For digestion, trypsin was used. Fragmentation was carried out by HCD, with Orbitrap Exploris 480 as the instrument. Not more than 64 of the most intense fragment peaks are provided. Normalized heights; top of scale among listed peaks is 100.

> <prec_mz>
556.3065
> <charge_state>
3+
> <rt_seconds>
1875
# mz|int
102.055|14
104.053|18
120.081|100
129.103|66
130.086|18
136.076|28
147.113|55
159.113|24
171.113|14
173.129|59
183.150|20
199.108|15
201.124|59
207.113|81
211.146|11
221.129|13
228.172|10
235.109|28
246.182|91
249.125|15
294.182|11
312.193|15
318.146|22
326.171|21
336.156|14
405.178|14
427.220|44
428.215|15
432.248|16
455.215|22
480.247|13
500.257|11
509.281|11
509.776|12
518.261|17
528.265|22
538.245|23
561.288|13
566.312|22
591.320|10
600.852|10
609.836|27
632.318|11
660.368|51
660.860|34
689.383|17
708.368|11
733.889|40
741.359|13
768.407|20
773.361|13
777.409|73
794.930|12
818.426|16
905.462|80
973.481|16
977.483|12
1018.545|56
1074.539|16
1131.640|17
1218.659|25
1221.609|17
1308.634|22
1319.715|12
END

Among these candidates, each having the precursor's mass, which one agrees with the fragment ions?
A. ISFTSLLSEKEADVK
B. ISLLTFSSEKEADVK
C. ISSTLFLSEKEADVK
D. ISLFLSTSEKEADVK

ISFTSLLSEKEADVK (A).

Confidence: 99%
Peak labels: 102.055: immonium E, 120.081: immonium F, 129.103: y1-H2O, 130.086: y1-NH3, 147.113: y1, 173.129: a2, 201.124: b2, 207.113: internal SF-CO, 221.129: internal FT-CO, 228.172: y2-H2O, 235.109: internal SF, 246.182: y2, 249.125: internal FT, 318.146: internal SFT-H2O, 336.156: internal SFT, 432.248: y4, 509.776: y9^2, 518.261: b5-H2O, 561.288: y5, 566.312: y10^2, 609.836: y11^2, 660.368: y12^2, 689.383: y6, 733.889: y13^2, 768.407: y14-H2O^2, 777.409: y14^2, 818.426: y7, 905.462: y8, 1018.545: y9, 1131.640: y10, 1218.659: y11, 1319.715: y12